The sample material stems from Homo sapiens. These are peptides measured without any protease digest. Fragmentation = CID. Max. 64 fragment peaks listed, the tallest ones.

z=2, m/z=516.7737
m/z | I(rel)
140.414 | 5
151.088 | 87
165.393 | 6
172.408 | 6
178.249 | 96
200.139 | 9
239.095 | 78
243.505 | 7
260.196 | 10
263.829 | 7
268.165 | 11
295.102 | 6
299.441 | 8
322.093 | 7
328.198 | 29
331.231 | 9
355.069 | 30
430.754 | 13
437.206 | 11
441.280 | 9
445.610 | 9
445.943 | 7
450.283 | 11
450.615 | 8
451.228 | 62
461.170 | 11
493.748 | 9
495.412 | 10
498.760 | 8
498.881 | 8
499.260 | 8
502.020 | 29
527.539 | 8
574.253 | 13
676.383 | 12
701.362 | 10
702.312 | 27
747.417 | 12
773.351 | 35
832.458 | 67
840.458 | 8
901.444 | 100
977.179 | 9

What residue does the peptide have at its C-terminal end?
Residue: leucine or isoleucine (L/I).

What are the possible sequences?
* AEMELQAKL	0.99

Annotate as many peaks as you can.
260.196 is y(2) +KL, 331.231 is y(3) +A, 832.458 is y(7), 461.170 is b(4), 574.253 is b(5) +L, 702.312 is b(6) +Q, 773.351 is b(7) +A, 901.444 is b(8) +K, 451.228 is b(8)²⁺, 441.280 is y(4)-H2O, 328.198 is QAK internal